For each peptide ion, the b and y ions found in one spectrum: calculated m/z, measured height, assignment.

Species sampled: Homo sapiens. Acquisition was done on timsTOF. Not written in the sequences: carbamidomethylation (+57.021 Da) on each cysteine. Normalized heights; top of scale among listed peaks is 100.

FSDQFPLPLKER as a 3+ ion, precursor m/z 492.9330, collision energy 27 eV
```text
235.108  36 [b2]
321.700  100 [y5 2+]
426.769  61 [y7 2+]
478.193  38 [b4]
500.303  61 [y8 2+]
545.341  73 [y4]
621.846  75 [y10 2+]
625.262  99 [b5]
642.393  40 [y5]
722.314  18 [b6]
755.477  29 [y6]
852.530  33 [y7]
999.599  47 [y8]
```

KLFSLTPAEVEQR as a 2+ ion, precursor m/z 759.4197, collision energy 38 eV
```text
303.178  73 [y2]
476.287  27 [b4]
589.371  50 [b5]
690.419  58 [b6]
828.421  100 [y7]
929.469  50 [y8]
1042.553  31 [y9]
1129.585  40 [y10]
1215.662  39 [b11]
1276.653  76 [y11]
```

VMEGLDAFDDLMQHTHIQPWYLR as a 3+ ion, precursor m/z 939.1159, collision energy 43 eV
```text
417.180  85 [b4]
530.264  54 [b5]
607.327  83 [y9 2+]
716.328  68 [b7]
734.398  100 [y5]
852.374  47 [b15 2+]
862.457  58 [y6]
863.397  62 [b8]
919.462  30 [y14 2+]
975.541  40 [y7]
976.975  31 [y15 2+]
1050.510  45 [y16 2+]
1086.028  89 [y17 2+]
1143.542  54 [y18 2+]
1200.084  36 [y19 2+]
1213.648  30 [y9]
1228.594  50 [y20 2+]
1293.116  69 [y21 2+]
```

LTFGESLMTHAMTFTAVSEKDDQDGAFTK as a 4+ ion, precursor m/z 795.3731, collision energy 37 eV
```text
395.229  61 [y3]
419.229  23 [b4]
441.204  35 [y8 2+]
523.287  57 [y5]
559.271  100 [b10 2+]
562.765  93 [y10 2+]
627.286  30 [y11 2+]
635.304  48 [b6]
670.802  93 [y12 2+]
720.336  76 [y13 2+]
755.855  89 [y14 2+]
766.373  42 [y7]
806.378  71 [y15 2+]
834.892  71 [b15 2+]
879.913  69 [y16 2+]
881.400  11 [y8]
930.437  88 [y17 2+]
996.427  58 [y9]
1031.475  11 [y19 2+]
1124.522  86 [y10]
1216.049  77 [y22 2+]
1272.591  45 [y23 2+]
1340.596  44 [y12]
```

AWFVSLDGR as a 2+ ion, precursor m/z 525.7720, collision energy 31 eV
```text
258.124  40 [b2]
347.167  42 [y3]
547.283  81 [y5]
591.293  19 [b5]
646.352  100 [y6]
793.420  86 [y7]
876.425  23 [b8]
```

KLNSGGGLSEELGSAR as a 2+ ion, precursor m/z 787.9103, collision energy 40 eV
```text
356.229  23 [b3]
443.261  68 [b4]
503.294  100 [y5]
557.304  58 [b6]
632.336  100 [y6]
848.411  71 [y8]
1018.516  50 [y10]
1075.538  18 [y11]
1185.611  53 [b12]
1219.591  34 [y13]
1333.634  37 [y14]
```

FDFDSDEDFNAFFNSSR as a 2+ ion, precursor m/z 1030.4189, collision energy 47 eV
```text
262.151  90 [y2]
263.103  65 [b2]
349.183  94 [y3]
410.171  86 [b3]
463.226  64 [y4]
525.198  76 [b4]
610.294  100 [y5]
612.230  73 [b5]
727.257  68 [b6]
757.363  78 [y6]
828.400  59 [y7]
856.300  52 [b7]
942.443  59 [y8]
971.326  23 [b8]
1089.511  37 [y9]
1204.538  48 [y10]
1232.438  73 [b10]
1303.475  50 [b11]
1333.581  9 [y11]
1448.608  35 [y12]
```

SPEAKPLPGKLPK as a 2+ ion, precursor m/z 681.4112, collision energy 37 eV
```text
244.166  61 [y2]
314.135  58 [b3]
385.172  59 [b4]
513.267  82 [b5]
639.419  48 [y6]
752.503  18 [y7]
849.556  94 [y8]
877.478  60 [b9]
977.651  100 [y9]
1005.573  44 [b10]
1048.688  41 [y10]
1118.657  38 [b11]
```

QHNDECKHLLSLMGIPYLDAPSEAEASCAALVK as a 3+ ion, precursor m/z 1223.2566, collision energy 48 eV
```text
380.168  96 [b3]
430.302  48 [y4]
495.195  32 [b4]
666.827  78 [y13 2+]
738.357  63 [b12 2+]
784.268  92 [b6]
819.439  89 [y8]
888.930  86 [b15 2+]
912.363  100 [b7]
1018.988  100 [b17 2+]
1097.032  66 [y21 2+]
1168.562  96 [b20 2+]
1325.125  63 [b23 2+]
1442.751  33 [y27 2+]
```

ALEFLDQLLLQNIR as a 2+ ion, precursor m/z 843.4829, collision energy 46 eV
```text
314.171  62 [b3]
402.246  77 [y3]
461.239  33 [b4]
530.305  32 [y4]
574.324  7 [b5]
643.389  72 [y5]
689.350  56 [b6]
756.473  72 [y6]
817.409  44 [b7]
869.557  43 [y7]
930.493  35 [b8]
997.615  71 [y8]
1112.642  100 [y9]
1225.726  55 [y10]
1372.795  56 [y11]
1501.837  29 [y12]
```

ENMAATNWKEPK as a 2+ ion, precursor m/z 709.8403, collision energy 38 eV
```text
373.208  37 [y3]
375.133  57 [b3]
501.303  61 [y4]
517.208  94 [b5]
801.425  93 [y6]
902.473  69 [y7]
973.510  100 [y8]
1044.547  33 [y9]
1175.515  41 [b10]
1175.588  46 [y10]
```

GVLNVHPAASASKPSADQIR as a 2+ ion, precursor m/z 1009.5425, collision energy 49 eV
```text
384.224  65 [b4]
620.352  12 [b6]
786.410  100 [y7]
1159.607  54 [y11]
1230.644  37 [y12]
1398.734  73 [y14]
1535.792  11 [y15]
```

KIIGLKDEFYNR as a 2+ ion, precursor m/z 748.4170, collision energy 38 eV
```text
355.270  42 [b3]
525.376  74 [b5]
653.471  100 [b6]
728.336  63 [y5]
843.363  52 [y6]
1044.609  45 [b9]
1141.564  65 [y9]
1254.648  38 [y10]
1321.715  39 [b11]
1367.732  25 [y11]
```

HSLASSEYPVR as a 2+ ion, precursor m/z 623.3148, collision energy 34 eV
```text
225.098  77 [b2]
338.182  83 [b3]
371.240  69 [y3]
409.219  60 [b4]
496.251  21 [b5]
534.303  76 [y4]
663.346  50 [y5]
712.326  72 [b7]
750.378  39 [y6]
837.410  74 [y7]
875.389  54 [b8]
908.447  100 [y8]
1021.531  68 [y9]
1071.510  72 [b10]
1108.563  53 [y10]
```